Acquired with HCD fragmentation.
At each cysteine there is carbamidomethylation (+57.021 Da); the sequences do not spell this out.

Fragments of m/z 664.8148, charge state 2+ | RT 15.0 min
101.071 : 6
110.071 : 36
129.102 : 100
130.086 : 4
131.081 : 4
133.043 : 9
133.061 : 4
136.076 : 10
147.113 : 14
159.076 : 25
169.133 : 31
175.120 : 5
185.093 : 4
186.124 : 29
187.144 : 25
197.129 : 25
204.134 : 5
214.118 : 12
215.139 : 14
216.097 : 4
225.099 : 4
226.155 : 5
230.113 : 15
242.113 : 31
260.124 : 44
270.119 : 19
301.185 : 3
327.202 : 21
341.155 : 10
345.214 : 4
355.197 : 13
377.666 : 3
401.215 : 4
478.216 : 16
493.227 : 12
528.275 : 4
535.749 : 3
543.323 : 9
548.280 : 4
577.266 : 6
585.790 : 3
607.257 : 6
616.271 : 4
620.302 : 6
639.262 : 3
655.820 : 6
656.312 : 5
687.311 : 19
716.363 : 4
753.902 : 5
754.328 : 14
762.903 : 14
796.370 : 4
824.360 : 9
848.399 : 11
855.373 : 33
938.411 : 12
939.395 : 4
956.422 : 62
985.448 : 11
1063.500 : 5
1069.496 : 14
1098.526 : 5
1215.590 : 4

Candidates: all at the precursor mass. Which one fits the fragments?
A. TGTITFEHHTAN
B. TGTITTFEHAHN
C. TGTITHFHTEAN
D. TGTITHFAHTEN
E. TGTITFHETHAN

Choose B, TGTITTFEHAHN. Matches among the b and y ions: 7 for A, 12 for B, 7 for C, 7 for D and 8 for E.

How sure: high
Peak identities: {"133.061": "y1", "270.119": "y2", "341.155": "y3", "478.216": "y4", "607.257": "y5", "754.328": "y6", "377.666": "y6^2", "855.373": "y7", "956.422": "y8", "1069.496": "y9", "159.076": "b2", "260.124": "b3", "938.411": "y8-H2O", "939.395": "y8-NH3", "577.266": "y10-NH3^2", "242.113": "b3-H2O", "355.197": "b4-H2O", "131.081": "a2", "187.144": "internal TI-CO", "197.129": "internal TI-H2O", "215.139": "internal TI", "110.071": "immonium H"}